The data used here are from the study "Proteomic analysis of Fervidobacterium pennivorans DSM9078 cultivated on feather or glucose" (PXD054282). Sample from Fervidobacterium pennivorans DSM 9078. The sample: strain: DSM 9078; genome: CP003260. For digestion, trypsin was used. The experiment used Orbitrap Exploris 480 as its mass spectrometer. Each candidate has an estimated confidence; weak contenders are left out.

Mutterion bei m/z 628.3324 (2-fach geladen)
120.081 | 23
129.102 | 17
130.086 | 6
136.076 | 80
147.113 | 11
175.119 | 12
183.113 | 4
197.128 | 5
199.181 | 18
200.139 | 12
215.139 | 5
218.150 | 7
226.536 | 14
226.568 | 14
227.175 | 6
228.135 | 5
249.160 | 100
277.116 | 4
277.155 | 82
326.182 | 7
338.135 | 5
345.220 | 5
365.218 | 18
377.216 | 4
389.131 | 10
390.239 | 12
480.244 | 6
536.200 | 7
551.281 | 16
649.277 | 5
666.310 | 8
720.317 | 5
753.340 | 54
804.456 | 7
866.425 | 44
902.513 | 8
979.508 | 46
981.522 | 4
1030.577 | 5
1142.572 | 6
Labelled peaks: {"y1": 147.11, "y2": 218.15, "y3": 365.22, "y4": 480.24, "y5": 551.28, "y6": 666.31, "y7": 753.34, "y8": 866.43, "y9": 979.51, "y10": 1142.57, "b2": 277.16, "b3": 390.24, "y1-H2O": 129.10, "y1-NH3": 130.09, "y2-H2O": 200.14, "y6-NH3": 649.28, "a2": 249.16, "LI-CO internal": 199.18, "LI internal": 227.18, "SDAD internal": 389.13, "Imm-F": 120.08, "Imm-Y": 136.08}
Assignment: LYLISDADFAK, 0.99
Mods: none | Chemical formula: C59H90N12O18 | Precursor error: +0.5 ppm | Share of listed intensity explained: 83% | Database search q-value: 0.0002 | Taxon: Fervidobacterium pennivorans | Observed mass: 1254.650 Da